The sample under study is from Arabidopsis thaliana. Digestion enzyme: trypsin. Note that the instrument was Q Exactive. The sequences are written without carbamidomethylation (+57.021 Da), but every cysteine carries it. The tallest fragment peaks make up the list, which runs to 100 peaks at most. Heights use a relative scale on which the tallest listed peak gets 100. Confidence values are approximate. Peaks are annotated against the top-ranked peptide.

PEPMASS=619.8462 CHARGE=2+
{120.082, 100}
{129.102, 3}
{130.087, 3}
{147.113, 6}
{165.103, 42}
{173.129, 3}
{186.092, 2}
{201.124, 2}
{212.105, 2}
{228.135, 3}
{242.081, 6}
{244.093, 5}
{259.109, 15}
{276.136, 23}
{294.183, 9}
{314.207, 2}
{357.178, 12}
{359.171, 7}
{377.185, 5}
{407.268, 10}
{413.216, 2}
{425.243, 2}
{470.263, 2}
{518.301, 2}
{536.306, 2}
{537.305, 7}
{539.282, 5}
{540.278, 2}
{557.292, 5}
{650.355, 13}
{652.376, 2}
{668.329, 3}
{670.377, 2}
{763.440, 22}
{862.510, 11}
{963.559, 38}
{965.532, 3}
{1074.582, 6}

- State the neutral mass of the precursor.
  The calculation (m/z − 1.00728) × 2 returns 1237.678 Da.

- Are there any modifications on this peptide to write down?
  The answer is no.

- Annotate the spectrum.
  - 120.082: imm F
- 963.559: y_8
- 276.136: b_2
- 763.440: y_6
- 259.109: b_2-NH3
- 650.355: y_5
- 357.178: int LNE
- 862.510: y_7
- 407.268: y_3
- 294.183: y_2
- 537.305: y_9-H2O++
- 359.171: b_3-H2O
- 147.113: y_1
- 244.093: int NE
- 377.185: b_3
- 173.129: int TV-CO
- 129.102: y_1-H2O
- 130.087: y_1-NH3
- 228.135: int LN
- 470.263: int LNEL
- 536.306: y_4
- 518.301: y_4-H2O
- 201.124: int TV
- 314.207: int TVL

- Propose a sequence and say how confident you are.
  - FQTVLNELFK	99%

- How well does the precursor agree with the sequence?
  Calculation gives m/z 619.8426, hence an error of +5.8 ppm.

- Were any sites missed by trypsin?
  No, none.